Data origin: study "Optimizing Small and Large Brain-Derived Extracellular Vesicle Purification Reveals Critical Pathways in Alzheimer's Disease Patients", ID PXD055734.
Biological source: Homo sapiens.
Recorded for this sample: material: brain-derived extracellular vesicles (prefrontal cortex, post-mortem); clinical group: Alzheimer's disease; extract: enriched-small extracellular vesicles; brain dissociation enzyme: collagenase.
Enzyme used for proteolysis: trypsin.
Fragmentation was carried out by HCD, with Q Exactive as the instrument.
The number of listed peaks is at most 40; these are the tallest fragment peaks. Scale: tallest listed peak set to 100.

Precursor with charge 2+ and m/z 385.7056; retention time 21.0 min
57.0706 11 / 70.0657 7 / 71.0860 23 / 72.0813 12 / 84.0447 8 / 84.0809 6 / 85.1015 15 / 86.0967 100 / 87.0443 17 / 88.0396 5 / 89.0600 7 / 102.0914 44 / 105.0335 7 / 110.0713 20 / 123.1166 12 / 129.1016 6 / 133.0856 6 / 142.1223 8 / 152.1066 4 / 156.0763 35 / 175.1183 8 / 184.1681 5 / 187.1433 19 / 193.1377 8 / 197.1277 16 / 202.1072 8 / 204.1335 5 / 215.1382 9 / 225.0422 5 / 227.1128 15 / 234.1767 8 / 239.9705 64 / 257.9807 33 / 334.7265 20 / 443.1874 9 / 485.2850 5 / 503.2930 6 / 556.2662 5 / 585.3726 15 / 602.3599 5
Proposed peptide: LTLSEAH (confidence 0.95)
Elemental formula: C33H55N9O12 | Monoisotopic mass: 769.3970 Da | Mass error: -0.5 ppm | Matched intensity: 38% | Bonds covered: 4 of 6 | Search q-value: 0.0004 | Taxon: Homo sapiens | Termini: one end was not made by the enzyme | Residues the ladder does not order: L1-T2, S4-E5
Ion assignments:
| m/z | ion |
|---|---|
| 86.0967 | immonium L/I |
| 156.0763 | y1 |
| 110.0713 | immonium H |
| 187.1433 | a2 |
| 197.1277 | b2-H2O |
| 227.1128 | y2 |
| 443.1874 | y4 |
| 215.1382 | b2 |
| 84.0447 | immonium E-H2O |
| 556.2662 | y5 |